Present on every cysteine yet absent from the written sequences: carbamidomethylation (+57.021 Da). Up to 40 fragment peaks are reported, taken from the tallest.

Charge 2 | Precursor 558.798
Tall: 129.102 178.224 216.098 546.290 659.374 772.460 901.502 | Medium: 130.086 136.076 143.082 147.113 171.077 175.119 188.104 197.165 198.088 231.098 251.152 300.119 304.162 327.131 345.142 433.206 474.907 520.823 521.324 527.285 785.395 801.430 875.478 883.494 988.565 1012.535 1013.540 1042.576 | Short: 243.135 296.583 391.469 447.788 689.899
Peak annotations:
  175.119 y(1) +R
  304.162 y(2) +E
  433.206 y(3) +E
  546.290 y(4) +I
  659.374 y(5) +I
  772.460 y(6) +I
  901.502 y(7) +E
  216.098 b(2) +NT
  345.142 b(3) +E
  883.494 y(7)-H2O
  198.088 b(2)-H2O
  327.131 b(3)-H2O
  188.104 a(2)
  231.098 int TE
  243.135 int EI
Proposed peptides: {"NTEIIIEER": "near certain"}
Molecular formula: C47H81N13O18; Calculated mass: 1115.5823 Da; Explained intensity: 55%; Protein's organism: Plasmodium berghei; Measured neutral mass: 1115.581 Da

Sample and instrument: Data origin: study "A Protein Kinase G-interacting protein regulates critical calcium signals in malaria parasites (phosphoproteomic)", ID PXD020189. The biological source of the sample is Plasmodium berghei ANKA. Recorded for this sample: strain: ANKA. Peptides were produced with trypsin as the protease. Measurements were performed with Orbitrap Fusion Lumos as the instrument.